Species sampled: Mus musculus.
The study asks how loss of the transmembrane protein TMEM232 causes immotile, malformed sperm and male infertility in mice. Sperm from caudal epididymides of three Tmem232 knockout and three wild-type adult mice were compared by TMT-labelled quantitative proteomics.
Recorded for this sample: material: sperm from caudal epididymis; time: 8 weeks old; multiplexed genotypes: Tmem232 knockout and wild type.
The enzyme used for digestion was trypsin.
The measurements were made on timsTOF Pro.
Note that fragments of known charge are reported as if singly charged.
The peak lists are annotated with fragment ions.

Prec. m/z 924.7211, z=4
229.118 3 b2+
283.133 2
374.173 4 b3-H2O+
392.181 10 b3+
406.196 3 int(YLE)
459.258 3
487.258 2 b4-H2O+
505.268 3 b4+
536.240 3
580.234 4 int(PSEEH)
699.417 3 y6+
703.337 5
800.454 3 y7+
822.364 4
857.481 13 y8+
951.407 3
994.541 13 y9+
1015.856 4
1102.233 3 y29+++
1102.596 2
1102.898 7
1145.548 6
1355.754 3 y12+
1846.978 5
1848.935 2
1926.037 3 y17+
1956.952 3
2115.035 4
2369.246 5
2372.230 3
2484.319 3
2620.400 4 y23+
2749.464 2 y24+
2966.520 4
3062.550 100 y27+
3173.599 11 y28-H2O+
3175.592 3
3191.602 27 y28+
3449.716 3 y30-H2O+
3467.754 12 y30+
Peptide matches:
1. EVYLEPSEEHIEEVSLKEEAFTIHGTNLPVTR	probable, 90%
Elemental formula: C164H255N41O56
Precursor error: +5.0 ppm
Bond coverage: 12 of 31
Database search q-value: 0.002
Species: Mus musculus
Measured neutral mass: 3694.855 Da
Order not shown by the fragments: E1-V2, P6-E8, H10-S15, L16-A20, F21-I23, N27-R32